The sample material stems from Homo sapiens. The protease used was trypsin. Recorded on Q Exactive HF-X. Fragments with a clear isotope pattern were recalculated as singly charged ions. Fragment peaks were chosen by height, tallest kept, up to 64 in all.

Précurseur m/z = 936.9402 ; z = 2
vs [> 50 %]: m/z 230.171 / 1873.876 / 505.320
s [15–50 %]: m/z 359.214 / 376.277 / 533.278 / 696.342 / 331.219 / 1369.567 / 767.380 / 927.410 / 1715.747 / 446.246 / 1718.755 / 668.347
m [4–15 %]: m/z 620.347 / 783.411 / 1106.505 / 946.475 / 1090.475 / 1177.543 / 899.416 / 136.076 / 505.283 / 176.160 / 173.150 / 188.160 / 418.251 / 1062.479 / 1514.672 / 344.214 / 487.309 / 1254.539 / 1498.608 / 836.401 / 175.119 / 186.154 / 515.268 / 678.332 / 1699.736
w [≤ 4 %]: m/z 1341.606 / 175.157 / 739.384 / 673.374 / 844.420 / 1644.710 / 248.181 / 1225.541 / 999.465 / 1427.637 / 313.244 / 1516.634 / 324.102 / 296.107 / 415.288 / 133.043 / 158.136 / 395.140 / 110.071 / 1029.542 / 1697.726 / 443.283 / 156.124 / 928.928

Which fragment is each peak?
imm(C(cam)) at 133.043; imm(Y) at 136.076; intact tag at 230.171; int C(+57.02)Y-CO at 296.107; int C(+57.02)Y at 324.102; a1 at 331.219; b1 at 359.214; y1 at 376.277; int YAC(+57.02) at 395.140; a2 at 418.251; b2 at 446.246; y2-H2O at 487.309; a3 at 505.283; y2 at 505.320; b3-H2O at 515.268; b3 at 533.278; y3 at 620.347; a4 at 668.347; b4-H2O at 678.332; b4 at 696.342; a5 at 739.384; b5 at 767.380; y4 at 783.411; a6 at 899.416; b6 at 927.410; y5 at 946.475; a7 at 1062.479; b7 at 1090.475; y6 at 1106.505; y7 at 1177.543; y9 at 1427.637; y10 at 1514.672

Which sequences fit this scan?
  (+229.16)-ESSYAC(+57.02)YYDEK(+229.16)	99%